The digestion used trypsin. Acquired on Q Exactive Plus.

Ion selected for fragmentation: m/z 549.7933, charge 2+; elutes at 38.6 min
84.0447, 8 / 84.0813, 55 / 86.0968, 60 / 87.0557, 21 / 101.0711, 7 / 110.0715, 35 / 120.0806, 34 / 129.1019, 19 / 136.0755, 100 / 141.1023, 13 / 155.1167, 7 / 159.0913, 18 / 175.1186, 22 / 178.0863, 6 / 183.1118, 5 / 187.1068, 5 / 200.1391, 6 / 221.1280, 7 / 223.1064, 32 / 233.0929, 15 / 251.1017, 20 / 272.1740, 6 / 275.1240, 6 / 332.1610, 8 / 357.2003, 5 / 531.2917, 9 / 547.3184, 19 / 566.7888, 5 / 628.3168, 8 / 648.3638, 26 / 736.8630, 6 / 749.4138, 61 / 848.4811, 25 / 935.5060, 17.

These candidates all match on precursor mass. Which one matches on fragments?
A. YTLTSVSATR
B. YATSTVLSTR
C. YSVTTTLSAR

Best fit: C
Per candidate, the matched b and y ions number 2 for A, 2 for B and 7 for C.

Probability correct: 99%
Fragment annotation: 136.0755: imm. Y, 749.4138: y7, 86.0968: imm. L/I, 223.1064: a2, 648.3638: y6, 848.4811: y8, 175.1186: y1, 251.1017: b2, 547.3184: y5, 935.5060: y9, 233.0929: b2-H2O, 332.1610: b3-H2O, 187.1068: SV internal